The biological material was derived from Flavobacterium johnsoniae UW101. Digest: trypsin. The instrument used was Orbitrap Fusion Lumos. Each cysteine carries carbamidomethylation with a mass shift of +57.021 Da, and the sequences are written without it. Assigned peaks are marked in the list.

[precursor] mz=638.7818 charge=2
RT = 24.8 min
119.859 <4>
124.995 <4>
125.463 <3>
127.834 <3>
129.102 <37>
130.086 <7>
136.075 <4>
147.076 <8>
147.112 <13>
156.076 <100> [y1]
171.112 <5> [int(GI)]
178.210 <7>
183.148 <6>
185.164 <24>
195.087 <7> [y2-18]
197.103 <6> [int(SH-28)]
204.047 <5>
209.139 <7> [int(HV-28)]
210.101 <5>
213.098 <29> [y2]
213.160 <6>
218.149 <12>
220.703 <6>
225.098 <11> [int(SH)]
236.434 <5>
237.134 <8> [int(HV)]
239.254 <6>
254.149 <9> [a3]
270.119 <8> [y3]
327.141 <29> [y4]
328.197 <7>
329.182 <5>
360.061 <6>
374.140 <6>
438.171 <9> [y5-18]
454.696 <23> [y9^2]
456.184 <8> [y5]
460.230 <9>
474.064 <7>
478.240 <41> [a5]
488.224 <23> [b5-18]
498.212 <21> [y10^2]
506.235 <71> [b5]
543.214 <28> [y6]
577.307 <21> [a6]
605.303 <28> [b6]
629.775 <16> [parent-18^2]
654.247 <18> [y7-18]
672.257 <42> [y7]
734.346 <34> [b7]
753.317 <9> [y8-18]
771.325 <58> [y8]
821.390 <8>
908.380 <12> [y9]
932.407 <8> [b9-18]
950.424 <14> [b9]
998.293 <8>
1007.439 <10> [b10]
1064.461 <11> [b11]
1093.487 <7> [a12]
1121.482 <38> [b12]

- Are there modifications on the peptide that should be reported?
  Yes, this peptide carries cyclisation to pyroglutamate on the N-terminus.

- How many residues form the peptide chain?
  13 residues long.

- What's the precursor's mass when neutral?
  Take the m/z, subtract 1.00728, multiply what remains by 2, and you get 1275.549 Da.

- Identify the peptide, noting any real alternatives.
  [Gln->pyro-Glu]-QGISHVESEGGGH
Est. probability: 99%

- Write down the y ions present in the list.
  y1, y2, y3, y4, y5, y6, y7, y8, y9 and y10.

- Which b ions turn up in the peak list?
  b5, b6, b7, b9, b10, b11 and b12.